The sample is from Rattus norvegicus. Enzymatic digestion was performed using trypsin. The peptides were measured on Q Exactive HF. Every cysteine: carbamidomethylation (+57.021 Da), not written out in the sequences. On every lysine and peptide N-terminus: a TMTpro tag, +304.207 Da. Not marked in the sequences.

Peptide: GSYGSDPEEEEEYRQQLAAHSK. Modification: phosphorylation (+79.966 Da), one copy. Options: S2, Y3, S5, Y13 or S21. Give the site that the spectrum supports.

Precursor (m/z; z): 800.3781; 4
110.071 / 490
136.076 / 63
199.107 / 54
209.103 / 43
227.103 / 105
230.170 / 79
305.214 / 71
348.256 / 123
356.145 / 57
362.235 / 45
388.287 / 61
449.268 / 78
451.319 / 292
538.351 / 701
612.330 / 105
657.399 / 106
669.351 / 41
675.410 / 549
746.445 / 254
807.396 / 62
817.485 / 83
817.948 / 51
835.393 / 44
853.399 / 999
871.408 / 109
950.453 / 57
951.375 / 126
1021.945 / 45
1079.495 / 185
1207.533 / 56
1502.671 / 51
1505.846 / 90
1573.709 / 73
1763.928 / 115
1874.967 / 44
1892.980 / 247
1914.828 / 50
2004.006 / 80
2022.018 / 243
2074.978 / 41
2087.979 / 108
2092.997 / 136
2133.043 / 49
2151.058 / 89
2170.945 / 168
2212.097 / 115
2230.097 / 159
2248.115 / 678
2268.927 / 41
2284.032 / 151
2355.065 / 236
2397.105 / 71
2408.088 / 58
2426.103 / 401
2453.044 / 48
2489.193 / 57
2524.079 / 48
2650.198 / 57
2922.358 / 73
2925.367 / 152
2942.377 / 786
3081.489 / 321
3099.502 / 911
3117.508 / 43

The ions b3 at 612.330 and b4 at 669.351 fit S5 and not Y3. The ion evidence from b2 at 449.268, b3 at 612.330 and b4 at 669.351 matches a modified S5 and not a modification on S2. y13 at 1892.980, y14 at 2022.018 and y16 at 2248.115: consistent with S5, not with Y13. Position of the modification: S5. Written out: GSYGS[+79.9663]DPEEEEEYRQQLAAHSK.

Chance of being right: 99%
Fragment ions: 451.319 [y1]; 538.351 [y2]; 675.410 [y3]; 746.445 [y4]; 817.485 [y5]; 1505.846 [y10]; 817.948 [y11^2+]; 1763.928 [y12]; 1892.980 [y13]; 2022.018 [y14]; 2151.058 [y15]; 2248.115 [y16]; 362.235 [b1]; 449.268 [b2]; 612.330 [b3]; 669.351 [b4]; 951.375 [b6]; 2268.927 [b16]; 2453.044 [b18]; 2524.079 [b19]; 657.399 [y3-18]; 1874.967 [y13-18]; 2004.006 [y14-18]; 2133.043 [y15-18]; 2230.097 [y16-18]; 2489.193 [y19-98]; 853.399 [b6-98]; 950.453 [b7-98]; 1079.495 [b8-98]; 1914.828 [b14-98]; 1021.945 [b15-98^2+]; 2170.945 [b16-98]; 2284.032 [b17-98]; 2355.065 [b18-98]; 2426.103 [b19-98]; 2650.198 [b21-98]; 199.107 [internal-PE-28]; 209.103 [internal-AH]; 227.103 [internal-PE]; 356.145 [internal-PEE]; 110.071 [imm(H)]; 136.076 [imm(Y)]; 305.214 [tag ion]